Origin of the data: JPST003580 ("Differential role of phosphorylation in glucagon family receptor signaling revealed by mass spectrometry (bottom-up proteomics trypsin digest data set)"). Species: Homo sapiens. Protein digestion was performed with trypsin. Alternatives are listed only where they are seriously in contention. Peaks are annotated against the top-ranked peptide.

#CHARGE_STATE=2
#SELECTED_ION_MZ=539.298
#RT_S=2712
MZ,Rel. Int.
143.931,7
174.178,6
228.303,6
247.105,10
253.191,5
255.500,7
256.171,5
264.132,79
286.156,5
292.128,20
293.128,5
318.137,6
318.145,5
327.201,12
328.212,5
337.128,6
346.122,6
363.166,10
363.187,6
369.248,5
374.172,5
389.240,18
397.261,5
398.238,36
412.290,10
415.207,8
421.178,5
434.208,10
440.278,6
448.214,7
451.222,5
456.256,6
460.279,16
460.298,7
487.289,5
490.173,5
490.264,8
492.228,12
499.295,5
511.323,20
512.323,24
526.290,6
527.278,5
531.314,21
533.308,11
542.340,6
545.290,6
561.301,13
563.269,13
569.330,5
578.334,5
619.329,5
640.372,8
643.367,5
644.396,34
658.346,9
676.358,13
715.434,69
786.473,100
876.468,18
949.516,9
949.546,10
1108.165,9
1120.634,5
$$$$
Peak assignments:
389.240: y3 +LEK
460.279: y4 +A
531.314: y5 +A
644.396: y6 +L
715.434: y7 +A
786.473: y8 +A
949.546: y9 +Y
292.128: b2 +[Carbamidomethyl]-AY
363.166: b3 +A
434.208: b4 +A
264.132: a2
327.201: int(AALA)
369.248: int(LAAL)
Leading candidate: [Carbamidomethyl]-AYAALAALEK, probability 80%